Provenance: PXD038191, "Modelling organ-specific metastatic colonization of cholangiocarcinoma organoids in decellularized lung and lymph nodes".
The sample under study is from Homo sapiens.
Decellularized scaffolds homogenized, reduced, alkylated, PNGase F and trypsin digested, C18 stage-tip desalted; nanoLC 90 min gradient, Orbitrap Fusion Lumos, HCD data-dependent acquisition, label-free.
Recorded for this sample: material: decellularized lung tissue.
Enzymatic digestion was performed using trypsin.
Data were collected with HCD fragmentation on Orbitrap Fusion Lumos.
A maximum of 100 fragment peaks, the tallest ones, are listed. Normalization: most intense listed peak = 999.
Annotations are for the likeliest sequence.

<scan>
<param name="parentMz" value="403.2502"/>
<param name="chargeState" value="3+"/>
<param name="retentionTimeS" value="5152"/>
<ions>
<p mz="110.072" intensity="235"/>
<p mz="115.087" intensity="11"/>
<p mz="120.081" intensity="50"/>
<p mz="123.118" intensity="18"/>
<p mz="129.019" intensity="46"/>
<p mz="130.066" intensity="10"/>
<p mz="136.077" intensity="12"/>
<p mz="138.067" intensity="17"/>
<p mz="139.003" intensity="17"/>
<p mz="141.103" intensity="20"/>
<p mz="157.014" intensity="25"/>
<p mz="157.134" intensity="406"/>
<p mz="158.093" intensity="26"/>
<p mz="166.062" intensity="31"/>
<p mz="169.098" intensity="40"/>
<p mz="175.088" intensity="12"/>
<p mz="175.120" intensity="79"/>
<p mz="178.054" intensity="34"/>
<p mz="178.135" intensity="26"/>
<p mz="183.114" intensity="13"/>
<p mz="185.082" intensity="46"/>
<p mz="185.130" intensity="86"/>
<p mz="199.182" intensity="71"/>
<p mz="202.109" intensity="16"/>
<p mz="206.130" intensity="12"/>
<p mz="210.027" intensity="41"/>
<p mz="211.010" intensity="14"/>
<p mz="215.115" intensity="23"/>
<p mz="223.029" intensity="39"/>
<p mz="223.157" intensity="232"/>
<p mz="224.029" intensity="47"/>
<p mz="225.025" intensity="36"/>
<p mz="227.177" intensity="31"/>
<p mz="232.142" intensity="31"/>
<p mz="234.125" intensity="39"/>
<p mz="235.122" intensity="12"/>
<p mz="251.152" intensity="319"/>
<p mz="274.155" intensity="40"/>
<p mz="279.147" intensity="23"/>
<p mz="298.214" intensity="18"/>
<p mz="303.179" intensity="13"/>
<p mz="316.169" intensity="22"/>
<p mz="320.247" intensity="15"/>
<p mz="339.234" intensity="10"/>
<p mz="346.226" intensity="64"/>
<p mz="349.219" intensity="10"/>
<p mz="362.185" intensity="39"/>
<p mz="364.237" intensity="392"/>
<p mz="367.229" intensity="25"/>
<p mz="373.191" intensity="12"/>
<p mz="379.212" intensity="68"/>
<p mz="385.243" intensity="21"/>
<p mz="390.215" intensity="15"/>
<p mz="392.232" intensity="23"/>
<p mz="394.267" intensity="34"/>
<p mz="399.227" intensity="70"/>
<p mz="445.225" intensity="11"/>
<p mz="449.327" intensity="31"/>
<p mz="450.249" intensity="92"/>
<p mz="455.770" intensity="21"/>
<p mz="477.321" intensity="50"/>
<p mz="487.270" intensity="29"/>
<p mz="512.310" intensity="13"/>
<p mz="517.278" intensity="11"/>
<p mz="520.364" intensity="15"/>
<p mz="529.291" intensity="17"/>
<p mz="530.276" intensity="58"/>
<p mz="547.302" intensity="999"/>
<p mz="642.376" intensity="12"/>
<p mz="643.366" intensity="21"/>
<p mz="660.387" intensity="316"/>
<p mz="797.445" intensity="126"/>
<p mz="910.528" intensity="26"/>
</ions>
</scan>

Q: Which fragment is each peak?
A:
110.072,imm(H)
120.081,imm(F)
141.103,int. PA-CO
157.134,a(2)
158.093,y(1)-NH3
169.098,int. PA
175.120,y(1)
185.130,b(2)
199.182,int. LL-CO
215.115,y(2)-NH3
223.157,int. LH-CO
227.177,int. LL
232.142,y(2)
251.152,int. LH
274.155,y(5)++
298.214,b(3)
316.169,int. PAF
362.185,y(3)-NH3
364.237,int. LLH
373.191,int. PAFG
379.212,y(3)
399.227,y(7)++
450.249,y(4)
455.770,y(8)++
477.321,int. LLLH
512.310,y(9)++
530.276,y(5)-NH3
547.302,y(5)
643.366,y(6)-NH3
660.387,y(6)
797.445,y(7)
910.528,y(8)

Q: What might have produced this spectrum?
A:
  ALLLHLPAFGR (prob. 0.99)

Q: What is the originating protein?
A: A disintegrin and metalloproteinase with thrombospondin motifs 17 (ADAMTS17, Q8TE56), residues 80 to 90.

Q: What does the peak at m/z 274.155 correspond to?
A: Peak at m/z 274.155, assigned y(5)++: the last 5 residues (PAFGR), charge 2+.

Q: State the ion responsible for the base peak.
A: m/z 547.302 represents y(5), namely the last 5 residues (PAFGR), charge 1+.